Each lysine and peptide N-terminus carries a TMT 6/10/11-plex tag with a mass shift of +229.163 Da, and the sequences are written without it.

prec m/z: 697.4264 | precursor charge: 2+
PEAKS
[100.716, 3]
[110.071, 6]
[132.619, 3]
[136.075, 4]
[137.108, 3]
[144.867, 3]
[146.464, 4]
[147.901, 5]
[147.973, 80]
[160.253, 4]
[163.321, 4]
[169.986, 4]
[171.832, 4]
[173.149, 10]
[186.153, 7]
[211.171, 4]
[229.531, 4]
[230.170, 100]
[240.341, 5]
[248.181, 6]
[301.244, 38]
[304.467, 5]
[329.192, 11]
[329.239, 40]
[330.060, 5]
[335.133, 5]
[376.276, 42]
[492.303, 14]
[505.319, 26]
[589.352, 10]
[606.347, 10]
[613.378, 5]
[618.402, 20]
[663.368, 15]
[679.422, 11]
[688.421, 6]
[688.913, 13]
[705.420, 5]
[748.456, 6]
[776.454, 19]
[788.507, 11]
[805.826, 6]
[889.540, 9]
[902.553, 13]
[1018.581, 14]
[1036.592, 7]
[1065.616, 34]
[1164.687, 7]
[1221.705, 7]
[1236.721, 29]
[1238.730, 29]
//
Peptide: VYNGILEK - very strong
Mods: only the fixed ones; Formula: C59[13C]8H110N12[15N]2O17; Cleavages seen: 7 of 7; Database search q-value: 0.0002; Observed mass: 1392.838 Da
Annotation:
136.075  imm(Y)
230.170  intact tag
301.244  a1
329.239  b1
335.133  YNG internal
376.276  y1
492.303  b2
505.319  y2
606.347  b3
618.402  y3
663.368  b4
688.421  parent-18(2+)
688.913  parent-17(2+)
748.456  a5
776.454  b5
788.507  y5
889.540  b6
902.553  y6
1018.581  b7
1065.616  y7

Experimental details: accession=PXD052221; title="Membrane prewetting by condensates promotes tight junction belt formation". Taxon: Canis lupus familiaris. Conditions of this sample: strain: MDCK-II. Proteins were cut into peptides with trypsin. The peptides were measured on Orbitrap Fusion Lumos.